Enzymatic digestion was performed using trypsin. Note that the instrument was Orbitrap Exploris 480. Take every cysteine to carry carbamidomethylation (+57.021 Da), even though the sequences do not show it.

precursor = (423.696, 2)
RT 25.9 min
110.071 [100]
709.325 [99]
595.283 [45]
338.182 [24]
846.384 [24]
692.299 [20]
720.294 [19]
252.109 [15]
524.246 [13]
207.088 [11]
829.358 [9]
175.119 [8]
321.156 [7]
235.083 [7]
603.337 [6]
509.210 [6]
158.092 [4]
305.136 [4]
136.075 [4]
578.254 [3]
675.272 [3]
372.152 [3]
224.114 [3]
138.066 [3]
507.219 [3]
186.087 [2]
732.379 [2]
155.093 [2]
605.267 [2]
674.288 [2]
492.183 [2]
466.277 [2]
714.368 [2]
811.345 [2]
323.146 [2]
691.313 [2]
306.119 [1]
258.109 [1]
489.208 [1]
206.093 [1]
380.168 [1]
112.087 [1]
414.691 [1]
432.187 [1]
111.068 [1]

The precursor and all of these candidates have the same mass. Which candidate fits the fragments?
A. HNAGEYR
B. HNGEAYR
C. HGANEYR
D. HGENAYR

HNAGEYR (A). For the b and y ions, the match counts are 9 for A, 6 for B, 5 for C and 4 for D.

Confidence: 0.99
What each peak is: imm. H 110.071, imm. R-NH3 112.087, imm. Y 136.075, y1-NH3 158.092, y1 175.119, internal NA 186.087, a2 224.114, b2-NH3 235.083, b2 252.109, internal AGE 258.109, b3-H2O 305.136, b3-NH3 306.119, y2-NH3 321.156, b3 323.146, y2 338.182, internal NAGE 372.152, b4 380.168, precursor-H2O²⁺ 414.691, b5-NH3 492.183, y4-NH3 507.219, b5 509.210, y4 524.246, y5-NH3 578.254, y5 595.283, y6-H2O 691.313, y6-NH3 692.299, y6 709.325, precursor 846.384